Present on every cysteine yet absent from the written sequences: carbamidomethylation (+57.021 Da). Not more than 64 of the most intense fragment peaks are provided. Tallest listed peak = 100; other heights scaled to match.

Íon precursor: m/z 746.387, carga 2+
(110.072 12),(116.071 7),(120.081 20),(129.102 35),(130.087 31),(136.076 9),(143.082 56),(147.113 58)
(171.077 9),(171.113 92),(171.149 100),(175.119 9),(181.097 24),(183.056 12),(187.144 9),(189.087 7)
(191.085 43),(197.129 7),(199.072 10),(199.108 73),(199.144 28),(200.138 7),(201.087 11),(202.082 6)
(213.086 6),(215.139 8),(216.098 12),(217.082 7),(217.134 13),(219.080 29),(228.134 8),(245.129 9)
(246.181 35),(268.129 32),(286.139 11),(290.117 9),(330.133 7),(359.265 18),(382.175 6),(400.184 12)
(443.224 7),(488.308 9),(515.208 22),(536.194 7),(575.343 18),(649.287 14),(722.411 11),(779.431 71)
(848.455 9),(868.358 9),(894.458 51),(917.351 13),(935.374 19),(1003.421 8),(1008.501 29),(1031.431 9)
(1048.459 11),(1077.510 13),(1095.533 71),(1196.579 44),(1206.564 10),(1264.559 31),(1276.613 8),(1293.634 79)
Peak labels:
147.113 y1
246.181 y2
359.265 y3
488.308 y4
575.343 y5
722.411 y6
779.431 y7
894.458 y8
1008.501 y9
1095.533 y10
1196.579 y11
1293.634 y12
199.144 b2
129.102 y1-18
130.087 y1-17
1276.613 y12-17
171.149 a2
171.077 int(TS-18)
171.113 int(PT-28)
181.097 int(PT-18)
189.087 int(TS)
197.129 int(VP)
199.072 int(SE-18)
199.108 int(PT)
202.082 int(SN)
217.082 int(SE)
268.129 int(PTS-18)
286.139 int(PTS)
400.184 int(PTSN)
515.208 int(PTSNN(deam))
120.081 imm F
Interpretation: VVPTSNN(deam)GFSEIVK
Probability correct: 99%
Calculated mass: 1490.7617 Da; Matched intensity: 70%; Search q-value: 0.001; Stretches of unproven order: none

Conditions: Species in the dataset: Spodoptera frugiperda and Trichoplusia ni. Sample conditions: strain: Sf21; material: cells; extract: tryptic peptides, high pH reversed-phase prefractionated; method: MaxQuant Andromeda peak list, HCD FTMS. For digestion, trypsin was used. Fragments with a clear isotope pattern were recalculated as singly charged ions.